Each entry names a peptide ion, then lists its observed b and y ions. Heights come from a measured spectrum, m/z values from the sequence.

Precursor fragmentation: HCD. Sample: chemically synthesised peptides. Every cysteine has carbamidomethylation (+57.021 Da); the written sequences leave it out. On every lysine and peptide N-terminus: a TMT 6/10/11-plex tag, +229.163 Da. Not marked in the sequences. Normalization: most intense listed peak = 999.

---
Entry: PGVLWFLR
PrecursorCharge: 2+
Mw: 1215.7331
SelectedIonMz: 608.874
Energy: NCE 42
productMz: [175.119, 288.203, 384.244, 435.271, 483.313, 596.397, 621.351, 734.435, 782.476, 833.503, 890.525, 929.545]
height: [949, 100, 170, 110, 589, 999, 110, 90, 519, 30, 140, 180]
assignment: ["y1", "y2", "b2", "y3", "b3", "b4", "y4", "y5", "b5", "y6", "y7", "b6"]

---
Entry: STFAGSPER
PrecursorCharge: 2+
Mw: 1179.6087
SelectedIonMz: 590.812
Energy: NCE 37
productMz: [175.119, 317.202, 401.214, 418.250, 488.246, 545.268, 565.318, 616.305, 636.355, 693.377, 763.373, 780.409, 864.421, 1006.504]
height: [999, 250, 120, 190, 30, 110, 230, 150, 260, 430, 200, 609, 230, 280]
assignment: ["y1", "b1", "y3", "b2", "y4", "y5", "b3", "y6", "b4", "b5", "y7", "b6", "y8", "b8"]

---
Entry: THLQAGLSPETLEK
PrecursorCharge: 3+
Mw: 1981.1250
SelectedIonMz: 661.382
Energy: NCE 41
productMz: [234.642, 291.184, 331.218, 355.213, 376.276, 390.732, 419.243, 468.277, 473.276, 475.785, 505.318, 519.301, 581.361, 618.402, 709.419, 719.450, 780.457, 837.478, 848.493, 945.545, 950.562, 1032.578, 1037.594]
height: [110, 110, 190, 679, 569, 260, 480, 999, 20, 20, 629, 20, 619, 320, 280, 410, 130, 280, 150, 240, 80, 50, 40]
assignment: ["b2++", "b3++", "b1", "b4++", "y1", "b5++", "b6++", "b2", "y6++", "b7++", "y2", "b8++", "b3", "y3", "b4", "y4", "b5", "b6", "y5", "y6", "b7", "y7", "b8"]

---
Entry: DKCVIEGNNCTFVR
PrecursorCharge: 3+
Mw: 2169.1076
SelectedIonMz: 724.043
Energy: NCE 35
productMz: [175.119, 274.187, 345.197, 351.731, 421.256, 431.746, 481.281, 522.303, 537.823, 602.344, 630.855, 682.334, 687.876, 702.455, 744.898, 796.377, 824.913, 862.486, 875.437, 910.420, 913.466, 948.971, 961.554, 967.441, 998.505, 1074.638, 1096.484, 1203.681, 1209.568, 1308.636, 1468.667]
height: [809, 90, 490, 150, 110, 769, 999, 120, 639, 579, 230, 110, 320, 30, 270, 120, 70, 50, 70, 80, 190, 40, 60, 430, 130, 40, 380, 30, 230, 60, 60]
assignment: ["y1", "y2", "b1", "b2++", "y3", "b3++", "b4++", "y4", "b5++", "b6++", "b7++", "y5", "b8++", "b2", "b9++", "y6", "b10++", "b3", "b11++", "y7", "y13++", "b12++", "b4", "y8", "b13++", "b5", "y9", "b6", "y10", "y11", "y12"]

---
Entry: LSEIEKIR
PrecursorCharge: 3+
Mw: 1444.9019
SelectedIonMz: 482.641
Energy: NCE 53
productMz: [175.119, 288.203, 323.234, 343.254, 430.286, 444.297, 559.329, 672.413, 774.503, 801.456, 887.588, 1103.662]
height: [999, 130, 30, 509, 430, 10, 509, 80, 10, 50, 10, 10]
assignment: ["y1", "y2", "y3++", "b1", "b2", "y5++", "b3", "b4", "y4", "b5", "y5", "y7"]

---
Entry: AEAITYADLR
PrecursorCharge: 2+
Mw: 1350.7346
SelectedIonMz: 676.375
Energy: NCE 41
productMz: [175.119, 288.203, 301.207, 430.250, 501.287, 614.371, 637.330, 715.419, 738.378, 851.462, 878.482, 922.499, 949.519, 1051.542, 1064.546]
height: [340, 999, 120, 240, 330, 190, 10, 170, 20, 20, 40, 40, 20, 30, 100]
assignment: ["y1", "y2", "b1", "b2", "b3", "b4", "y5", "b5", "y6", "y7", "b6", "y8", "b7", "y9", "b8"]

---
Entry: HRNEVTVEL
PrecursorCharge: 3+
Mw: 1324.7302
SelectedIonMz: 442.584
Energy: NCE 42
productMz: [132.102, 262.169, 319.190, 367.229, 383.712, 433.246, 461.261, 483.770, 523.330, 533.304, 766.416, 865.484, 966.532]
height: [549, 50, 110, 70, 999, 350, 40, 350, 30, 60, 130, 60, 50]
assignment: ["y1", "b2++", "b3++", "b1", "b4++", "b5++", "y4", "b6++", "b2", "b7++", "b4", "b5", "b6"]